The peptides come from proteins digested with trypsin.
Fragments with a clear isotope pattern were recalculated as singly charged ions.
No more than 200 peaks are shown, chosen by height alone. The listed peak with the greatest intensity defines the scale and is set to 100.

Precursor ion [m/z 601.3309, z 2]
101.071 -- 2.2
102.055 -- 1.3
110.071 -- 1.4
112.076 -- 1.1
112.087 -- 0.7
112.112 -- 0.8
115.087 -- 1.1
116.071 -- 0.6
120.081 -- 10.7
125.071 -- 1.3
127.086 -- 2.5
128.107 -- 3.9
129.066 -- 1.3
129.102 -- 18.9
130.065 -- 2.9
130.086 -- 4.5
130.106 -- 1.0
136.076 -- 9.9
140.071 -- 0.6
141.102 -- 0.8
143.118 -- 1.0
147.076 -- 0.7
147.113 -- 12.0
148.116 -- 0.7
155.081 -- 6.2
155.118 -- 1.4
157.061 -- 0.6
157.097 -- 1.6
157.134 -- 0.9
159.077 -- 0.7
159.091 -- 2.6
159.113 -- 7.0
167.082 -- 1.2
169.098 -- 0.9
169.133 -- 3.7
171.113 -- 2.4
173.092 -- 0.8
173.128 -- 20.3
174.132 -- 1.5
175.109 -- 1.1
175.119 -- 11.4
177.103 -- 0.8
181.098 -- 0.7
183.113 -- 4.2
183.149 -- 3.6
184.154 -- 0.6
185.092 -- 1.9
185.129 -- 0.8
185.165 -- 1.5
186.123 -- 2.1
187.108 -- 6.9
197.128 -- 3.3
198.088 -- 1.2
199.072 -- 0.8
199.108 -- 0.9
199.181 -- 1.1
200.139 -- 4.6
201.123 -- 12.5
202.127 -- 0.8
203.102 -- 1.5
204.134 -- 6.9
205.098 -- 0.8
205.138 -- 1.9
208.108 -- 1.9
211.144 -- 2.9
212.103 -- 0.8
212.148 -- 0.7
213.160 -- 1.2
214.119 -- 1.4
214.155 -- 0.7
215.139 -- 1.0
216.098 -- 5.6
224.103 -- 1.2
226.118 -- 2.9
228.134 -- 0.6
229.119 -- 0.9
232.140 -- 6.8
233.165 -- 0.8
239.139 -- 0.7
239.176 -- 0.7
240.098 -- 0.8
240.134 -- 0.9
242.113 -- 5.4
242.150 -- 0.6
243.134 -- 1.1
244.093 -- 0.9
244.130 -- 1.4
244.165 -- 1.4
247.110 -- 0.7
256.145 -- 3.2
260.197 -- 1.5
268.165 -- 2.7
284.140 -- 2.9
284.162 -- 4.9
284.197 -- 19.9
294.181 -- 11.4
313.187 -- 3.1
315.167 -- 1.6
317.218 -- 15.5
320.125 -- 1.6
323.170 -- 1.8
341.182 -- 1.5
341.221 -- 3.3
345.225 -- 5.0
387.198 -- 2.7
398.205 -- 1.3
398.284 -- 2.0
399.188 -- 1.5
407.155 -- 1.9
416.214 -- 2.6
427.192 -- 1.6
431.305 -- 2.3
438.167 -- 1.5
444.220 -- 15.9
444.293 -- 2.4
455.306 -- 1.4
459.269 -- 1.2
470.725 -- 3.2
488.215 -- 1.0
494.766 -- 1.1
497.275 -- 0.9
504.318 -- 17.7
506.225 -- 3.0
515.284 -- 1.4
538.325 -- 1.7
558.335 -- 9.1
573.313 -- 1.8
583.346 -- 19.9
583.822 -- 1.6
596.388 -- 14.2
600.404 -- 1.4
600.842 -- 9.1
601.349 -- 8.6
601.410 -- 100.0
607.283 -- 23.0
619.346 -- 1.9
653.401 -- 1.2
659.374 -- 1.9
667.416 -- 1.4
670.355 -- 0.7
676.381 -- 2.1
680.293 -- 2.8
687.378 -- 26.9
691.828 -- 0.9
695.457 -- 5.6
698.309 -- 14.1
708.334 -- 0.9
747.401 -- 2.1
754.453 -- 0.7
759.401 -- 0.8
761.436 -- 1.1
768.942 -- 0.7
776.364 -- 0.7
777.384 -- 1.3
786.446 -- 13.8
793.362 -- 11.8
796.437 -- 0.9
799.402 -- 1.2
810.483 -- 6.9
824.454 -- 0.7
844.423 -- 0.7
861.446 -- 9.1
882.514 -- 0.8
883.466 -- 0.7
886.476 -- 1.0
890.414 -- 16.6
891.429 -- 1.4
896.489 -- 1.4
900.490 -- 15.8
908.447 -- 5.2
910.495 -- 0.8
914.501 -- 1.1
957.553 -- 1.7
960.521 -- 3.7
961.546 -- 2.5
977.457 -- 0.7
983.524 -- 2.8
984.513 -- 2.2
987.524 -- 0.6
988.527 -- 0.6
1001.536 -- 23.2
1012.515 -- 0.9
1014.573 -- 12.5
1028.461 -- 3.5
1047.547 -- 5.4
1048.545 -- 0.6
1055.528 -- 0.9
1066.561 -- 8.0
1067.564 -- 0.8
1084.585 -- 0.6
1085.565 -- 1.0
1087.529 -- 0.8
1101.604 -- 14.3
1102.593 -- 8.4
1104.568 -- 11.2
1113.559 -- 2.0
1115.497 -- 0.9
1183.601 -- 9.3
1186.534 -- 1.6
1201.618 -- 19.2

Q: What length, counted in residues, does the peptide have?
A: 11 amino acid residues.

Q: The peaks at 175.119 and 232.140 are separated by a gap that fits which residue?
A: The spacing comes out at 57.021. That corresponds to glycine (G), residue mass 57.021.

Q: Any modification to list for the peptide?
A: No reportable modification.

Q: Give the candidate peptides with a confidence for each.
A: VTTNVENVIGR, probability 99%

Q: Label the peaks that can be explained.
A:
687.378	y6
1001.536	y9
173.128	a2
900.490	y8
786.446	y7
201.123	b2
175.119	y1
558.335	y5
1102.593	y10
232.140	y2
345.225	y3
284.162	b3-H2O
183.113	b2-H2O
983.524	y9-H2O
416.214	b4
444.293	y4
984.513	y9-NH3
315.167	internal TNV
174.132	a2 13C
399.188	b4-NH3
515.284	b5
398.205	b4-H2O
102.055	E immonium
1085.565	y10-NH3
497.275	b5-H2O
202.127	b2 13C
883.466	y8-NH3
670.355	y6-NH3
112.087	R-NH3 immonium

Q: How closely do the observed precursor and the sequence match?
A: The computed m/z is 601.3304; the error is therefore +0.8 ppm.

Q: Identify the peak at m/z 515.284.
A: m/z 515.284 represents b5, namely the first 5 residues (VTTNV), charge 1+.

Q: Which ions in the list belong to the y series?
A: y1, y2, y3, y4, y5, y6, y7, y8, y9 and y10.